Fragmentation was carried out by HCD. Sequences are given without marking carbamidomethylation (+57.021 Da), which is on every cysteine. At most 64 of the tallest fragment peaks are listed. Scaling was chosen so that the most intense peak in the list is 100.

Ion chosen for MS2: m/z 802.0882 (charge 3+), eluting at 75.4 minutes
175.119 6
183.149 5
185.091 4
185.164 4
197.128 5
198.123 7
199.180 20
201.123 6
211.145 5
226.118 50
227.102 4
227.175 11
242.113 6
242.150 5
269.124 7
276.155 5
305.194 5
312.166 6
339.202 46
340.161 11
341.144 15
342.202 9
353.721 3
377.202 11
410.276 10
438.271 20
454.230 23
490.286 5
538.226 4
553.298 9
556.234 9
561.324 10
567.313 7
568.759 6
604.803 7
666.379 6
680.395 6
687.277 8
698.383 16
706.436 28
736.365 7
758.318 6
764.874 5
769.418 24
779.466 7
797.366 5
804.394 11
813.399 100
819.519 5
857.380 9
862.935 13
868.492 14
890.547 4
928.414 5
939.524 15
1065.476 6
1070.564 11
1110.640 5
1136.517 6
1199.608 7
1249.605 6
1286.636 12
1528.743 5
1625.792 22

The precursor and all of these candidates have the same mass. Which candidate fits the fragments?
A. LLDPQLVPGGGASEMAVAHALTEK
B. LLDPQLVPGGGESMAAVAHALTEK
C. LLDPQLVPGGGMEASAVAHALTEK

It is A, LLDPQLVPGGGASEMAVAHALTEK. Ion types: b and y; matched: 22 for A, 19 for B and 19 for C.

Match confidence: 0.99
Annotated peaks: 813.40 y17++; 226.12 internal PQ; 339.20 internal PQL; 769.42 y7+; 454.23 internal LDPQ; 1625.79 y17+; 199.18 a2+; 438.27 internal PQLV; 698.38 y6+; 939.52 y9+; 341.14 internal DPQ; 868.49 y8+; 862.94 y18++; 1286.64 y12+; 340.16 internal PGGGA; 227.18 b2+; 1070.56 y10+; 804.39 y17-H2O++; 377.20 y3+; 561.32 y5+; 342.20 b3+; 1199.61 y11+; 736.37 y15++; 567.31 b5+; 269.12 internal PGGG; 198.12 internal PQ-CO; 779.47 b7+; 680.40 b6+; 1528.74 y16+; 276.16 y2+; 490.29 y4+; 242.15 internal QL; 197.13 internal VP; 764.87 y16++